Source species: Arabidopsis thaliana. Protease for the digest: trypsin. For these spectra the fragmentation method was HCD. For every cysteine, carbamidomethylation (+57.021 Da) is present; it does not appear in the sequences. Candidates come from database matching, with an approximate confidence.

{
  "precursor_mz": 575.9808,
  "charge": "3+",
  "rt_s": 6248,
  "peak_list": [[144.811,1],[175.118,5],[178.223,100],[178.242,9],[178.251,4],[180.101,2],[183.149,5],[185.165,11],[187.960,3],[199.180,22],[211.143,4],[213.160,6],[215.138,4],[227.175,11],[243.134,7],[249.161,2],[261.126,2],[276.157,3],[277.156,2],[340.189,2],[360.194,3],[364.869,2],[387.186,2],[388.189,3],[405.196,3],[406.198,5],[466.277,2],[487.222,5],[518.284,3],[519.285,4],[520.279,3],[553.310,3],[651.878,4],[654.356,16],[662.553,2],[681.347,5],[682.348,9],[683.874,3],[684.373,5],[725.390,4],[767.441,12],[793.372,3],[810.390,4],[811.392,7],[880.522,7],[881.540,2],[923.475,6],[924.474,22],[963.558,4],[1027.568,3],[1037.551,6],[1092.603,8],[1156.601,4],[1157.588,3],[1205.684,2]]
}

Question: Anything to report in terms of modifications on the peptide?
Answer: Yes, oxidation on M3 and oxidation on M7.

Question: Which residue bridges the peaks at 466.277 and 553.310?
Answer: The spacing comes out at 87.033. That corresponds to serine (S), residue mass 87.032.

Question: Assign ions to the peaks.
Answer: 175.118: y1 +R; 466.277: y3 +YK; 553.310: y4 +S; 277.156: y4++; 654.356: y5 +T; 767.441: y6 +L; 880.522: y7 +I; 1027.568: y8 +M[Oxidation]; 1156.601: y9 +E; 683.874: y11++ +PL; 213.160: b2 +VI; 360.194: b3 +M[Oxidation]; 963.558: y8-CH4SO; 1092.603: y9-CH4SO; 1205.684: y10-CH4SO; 651.878: y11-CH4SO++; 185.165: a2; 340.189: internal PLE; 487.222: internal M[Oxidation]PLE

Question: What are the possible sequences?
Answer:
- VIM[Oxidation]PLEM[Oxidation]ILTSYKR 99%
Another precursor seems to contribute: LLLEYLEEK, 2+, precursor 575.32. Ions: 227.175: b2; 276.157: y2; 405.196: y3; 518.284: y4; 681.347: y5; 810.390: y6; 923.475: y7